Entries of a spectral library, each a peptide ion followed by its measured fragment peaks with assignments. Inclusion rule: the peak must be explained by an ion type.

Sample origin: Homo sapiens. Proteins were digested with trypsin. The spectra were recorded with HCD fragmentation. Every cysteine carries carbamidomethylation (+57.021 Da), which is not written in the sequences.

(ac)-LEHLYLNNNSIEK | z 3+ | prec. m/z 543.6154
'110.07' '0.286' = Imm-H
'128.11' '0.281' = a1
'129.10' '0.432' = y1-H2O
'130.09' '0.195' = y1-NH3
'136.08' '0.748' = Imm-Y
'147.11' '0.292' = y1
'229.09' '0.084' = int(NN)
'251.15' '0.139' = int(HL)
'258.14' '0.281' = y2-H2O
'267.11' '0.134' = int(EH)
'267.13' '0.120' = b2-H2O
'276.16' '0.310' = y2
'380.19' '0.088' = int(EHL)
'389.24' '0.163' = y3
'404.19' '0.309' = b3-H2O
'422.20' '1.000' = b3
'476.27' '0.244' = y4
'507.29' '0.144' = a4
'517.28' '0.216' = b4-H2O
'535.29' '0.676' = b4
'590.31' '0.204' = y5
'680.34' '0.086' = b5-H2O
'698.35' '0.439' = b5
'704.36' '0.179' = y6
'801.38' '0.131' = y7-NH3
'811.43' '0.150' = b6
'818.40' '0.223' = y7
How sure: 99%

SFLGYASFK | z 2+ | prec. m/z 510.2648
'120.08' '0.370' = Imm-F
'129.10' '0.067' = y1-H2O
'130.09' '0.045' = y1-NH3
'136.08' '0.075' = Imm-Y
'143.12' '0.030' = int(LG-CO)
'147.11' '0.088' = y1
'171.11' '0.011' = int(LG)
'207.11' '1.000' = a2
'233.16' '0.055' = int(FL-CO)
'235.11' '0.329' = b2
'261.16' '0.014' = int(FL)
'276.17' '0.013' = y2-H2O
'294.18' '0.056' = y2
'308.16' '0.010' = y5++
'334.17' '0.031' = int(LGY)
'363.20' '0.012' = y3-H2O
'381.21' '0.076' = y3
'393.21' '0.013' = y7++
'405.21' '0.011' = b4
'452.25' '0.082' = y4
'615.32' '0.076' = y5
'621.30' '0.012' = b6-H2O
'672.33' '0.462' = y6
'785.42' '0.533' = y7
How sure: 99%